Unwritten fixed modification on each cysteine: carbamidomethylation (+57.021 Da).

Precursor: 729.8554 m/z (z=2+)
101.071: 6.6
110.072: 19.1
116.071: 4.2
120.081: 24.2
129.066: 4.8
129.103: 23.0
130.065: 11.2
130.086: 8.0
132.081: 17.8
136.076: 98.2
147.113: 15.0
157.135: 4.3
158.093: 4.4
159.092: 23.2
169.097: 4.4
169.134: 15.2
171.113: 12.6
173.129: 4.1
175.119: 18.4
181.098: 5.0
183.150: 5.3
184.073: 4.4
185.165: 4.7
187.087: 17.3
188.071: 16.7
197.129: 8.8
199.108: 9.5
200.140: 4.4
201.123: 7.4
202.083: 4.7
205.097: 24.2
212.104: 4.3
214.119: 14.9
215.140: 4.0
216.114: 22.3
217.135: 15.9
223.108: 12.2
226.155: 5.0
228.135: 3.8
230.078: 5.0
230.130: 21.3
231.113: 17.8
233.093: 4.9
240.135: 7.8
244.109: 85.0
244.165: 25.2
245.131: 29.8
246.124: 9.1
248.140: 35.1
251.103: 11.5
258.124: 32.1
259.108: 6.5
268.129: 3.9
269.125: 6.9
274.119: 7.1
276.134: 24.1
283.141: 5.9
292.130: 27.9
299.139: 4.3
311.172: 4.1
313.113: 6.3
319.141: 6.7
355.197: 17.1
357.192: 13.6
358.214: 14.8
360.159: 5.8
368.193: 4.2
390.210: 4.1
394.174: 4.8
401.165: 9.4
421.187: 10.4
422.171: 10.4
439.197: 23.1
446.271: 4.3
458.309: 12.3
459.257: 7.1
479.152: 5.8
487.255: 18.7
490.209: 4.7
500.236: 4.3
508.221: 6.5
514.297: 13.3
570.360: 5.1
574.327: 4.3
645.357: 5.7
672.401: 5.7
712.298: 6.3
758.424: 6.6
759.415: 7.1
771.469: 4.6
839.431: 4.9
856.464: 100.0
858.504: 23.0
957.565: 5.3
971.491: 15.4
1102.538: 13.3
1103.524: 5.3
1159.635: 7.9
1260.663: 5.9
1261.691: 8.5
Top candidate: GWLMDPNAQSALR 90%
Elemental formula: C63H99N19O19S
Calculated monoisotopic mass: 1457.7085 Da
Precursor mass error: -8.4 ppm
Intensity explained: 26%
Bond coverage: 9 of 12
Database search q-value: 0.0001
Protein match: F-box domain-containing protein (NCU06688, Q1K747)
Residues: 353-365
Protein's organism: Neurospora crassa
What each peak is: immonium Q at 101.07; y1-NH3 at 158.09; immonium W at 159.09; y1 at 175.12; a2 at 216.11; b2 at 244.11; int(PNA) at 283.14; b3 at 357.19; int(LMD) at 360.16; y4 at 446.27; y5 at 574.33; y6 at 645.36; y7 at 759.42; y8-NH3 at 839.43; y8 at 856.46; y9 at 971.49; y10 at 1102.54

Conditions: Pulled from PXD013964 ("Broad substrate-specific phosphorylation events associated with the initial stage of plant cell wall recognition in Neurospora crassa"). The origin of the sample is Neurospora crassa. The sample: strain: FGSC 2489; genotype: wild type; medium: Vogel's salts, pre-grown on 2% sucrose; treatment: D-galacturonic acid + L-rhamnose; dose: 1 mM each; time: 2 minute. Enzyme used for proteolysis: trypsin. Spectrometer: Q Exactive.